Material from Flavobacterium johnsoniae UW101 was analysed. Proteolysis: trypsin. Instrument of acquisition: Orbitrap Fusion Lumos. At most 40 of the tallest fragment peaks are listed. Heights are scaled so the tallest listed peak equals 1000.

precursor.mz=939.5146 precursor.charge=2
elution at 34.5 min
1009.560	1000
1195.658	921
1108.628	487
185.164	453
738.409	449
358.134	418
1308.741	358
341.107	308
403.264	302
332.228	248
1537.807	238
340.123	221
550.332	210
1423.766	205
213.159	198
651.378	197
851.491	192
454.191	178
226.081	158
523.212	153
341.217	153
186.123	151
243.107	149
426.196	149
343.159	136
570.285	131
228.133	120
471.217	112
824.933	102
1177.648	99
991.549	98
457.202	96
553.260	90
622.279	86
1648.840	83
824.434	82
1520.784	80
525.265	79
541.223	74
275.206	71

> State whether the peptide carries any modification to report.
None.

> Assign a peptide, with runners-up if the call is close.
LVQNDLSVASLSTFAGKK
Posterior probability: 99%

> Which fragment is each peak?
275.206 (y2), 332.228 (y3), 403.264 (y4), 550.332 (y5), 651.378 (y6), 738.409 (y7), 851.491 (y8), 1009.560 (y10), 1108.628 (y11), 1195.658 (y12), 1308.741 (y13), 1423.766 (y14), 1537.807 (y15), 213.159 (b2), 341.217 (b3), 570.285 (b5), 991.549 (y10-H2O), 1177.648 (y12-H2O), 1520.784 (y15-NH3), 1648.840 (y16-NH3), 824.434 (y16-H2O++), 824.933 (y16-NH3++), 553.260 (b5-NH3), 185.164 (a2), 186.123 (GK internal), 228.133 (VQ internal), 243.107 (QN internal), 343.159 (NDL internal), 358.134 (QND internal), 457.202 (VQND internal), 471.217 (QNDL internal)